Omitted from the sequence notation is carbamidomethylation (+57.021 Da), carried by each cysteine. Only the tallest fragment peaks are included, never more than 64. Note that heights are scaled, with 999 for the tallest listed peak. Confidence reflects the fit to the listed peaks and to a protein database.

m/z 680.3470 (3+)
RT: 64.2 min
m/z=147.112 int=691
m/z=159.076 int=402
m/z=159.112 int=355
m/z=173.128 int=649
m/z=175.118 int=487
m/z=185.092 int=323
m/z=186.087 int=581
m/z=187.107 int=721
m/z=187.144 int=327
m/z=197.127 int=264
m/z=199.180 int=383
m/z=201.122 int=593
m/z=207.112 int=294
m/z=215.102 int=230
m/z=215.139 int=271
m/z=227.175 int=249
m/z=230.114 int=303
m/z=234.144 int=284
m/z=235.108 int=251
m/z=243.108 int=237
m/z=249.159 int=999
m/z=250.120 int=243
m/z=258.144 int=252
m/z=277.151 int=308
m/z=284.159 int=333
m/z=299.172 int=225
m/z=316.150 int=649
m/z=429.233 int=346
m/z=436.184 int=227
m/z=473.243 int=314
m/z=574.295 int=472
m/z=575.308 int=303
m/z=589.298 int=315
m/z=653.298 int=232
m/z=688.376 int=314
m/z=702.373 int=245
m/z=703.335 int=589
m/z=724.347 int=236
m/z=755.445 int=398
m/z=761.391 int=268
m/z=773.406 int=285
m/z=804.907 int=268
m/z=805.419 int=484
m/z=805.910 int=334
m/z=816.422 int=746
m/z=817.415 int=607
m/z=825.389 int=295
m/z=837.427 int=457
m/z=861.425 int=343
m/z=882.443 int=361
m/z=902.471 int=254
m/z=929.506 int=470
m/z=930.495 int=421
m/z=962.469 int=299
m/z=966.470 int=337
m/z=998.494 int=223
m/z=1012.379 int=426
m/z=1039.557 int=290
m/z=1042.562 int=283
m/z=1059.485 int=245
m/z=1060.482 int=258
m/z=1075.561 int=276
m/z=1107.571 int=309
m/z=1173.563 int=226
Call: DTLTSVAARFDTTPSELSK - 90%
Chemical formula: C87H143N23O33
Calculated mass: 2038.0219 Da
Share of listed intensity explained: 8%
Cleavages seen: 5 of 18
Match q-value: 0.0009
Measured neutral mass: 2038.019 Da
Order taken from the database: D1-T4, S5-D11, T13-L17
Fragment ions: 147.112 = y1 | 234.144 = y2 | 589.298 = b11++ | 761.391 = y7 | 804.907 = y15++

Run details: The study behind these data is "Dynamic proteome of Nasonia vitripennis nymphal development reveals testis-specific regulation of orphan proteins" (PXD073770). The sample derives from Nasonia vitripennis. Digestion: trypsin. The measurements were made on Q Exactive HF.